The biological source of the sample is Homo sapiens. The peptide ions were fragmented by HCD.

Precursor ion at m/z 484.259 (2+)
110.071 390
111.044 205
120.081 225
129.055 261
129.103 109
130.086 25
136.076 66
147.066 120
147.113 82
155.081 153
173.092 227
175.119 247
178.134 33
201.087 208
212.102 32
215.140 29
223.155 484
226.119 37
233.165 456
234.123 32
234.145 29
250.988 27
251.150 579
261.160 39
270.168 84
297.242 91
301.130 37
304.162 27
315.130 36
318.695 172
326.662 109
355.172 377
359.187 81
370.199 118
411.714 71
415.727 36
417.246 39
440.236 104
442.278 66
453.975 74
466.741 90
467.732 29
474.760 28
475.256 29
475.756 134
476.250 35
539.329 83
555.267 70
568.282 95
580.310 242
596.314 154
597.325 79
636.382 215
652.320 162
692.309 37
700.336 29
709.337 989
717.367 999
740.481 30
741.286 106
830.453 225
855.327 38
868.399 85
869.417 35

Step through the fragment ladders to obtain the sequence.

Precursor m/z 484.259, charge 2+, neutral mass 966.503 Da.

The y ions, taken from the C-terminus, build up from water plus a proton (19.018):
y1 175.119: +156.101 = R
y2 304.162: +129.043 = E
y3 417.246: +113.084 = L/I
y4 580.310: +163.064 = Y
y5 717.367: +137.057 = H
y6 830.453: +113.086 = L/I
Delta (MH+ - last y): 137.06 = H

Record: peptide HLHYIER, matched; mass 966.504 Da, calculated. These steps cannot tell L from I.

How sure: 99%
Fragment annotation: 175.12: y(1), 304.16: y(2), 417.25: y(3), 580.31: y(4), 717.37: y(5), 359.19: y(5) 2+, 830.45: y(6), 415.73: y(6) 2+, 251.15: b(2), 700.34: y(5)-NH3, 370.20: b(3)-H2O, 223.16: a(2), 475.26: precursor-H2O 2+, 110.07: imm(H), 136.08: imm(Y)
Probably co-isolated: FIGPDQHR/2 at m/z 485.25, with 261.16: b(2), 440.24: y(3), 555.27: y(4), 652.32: y(5), 709.34: y(6)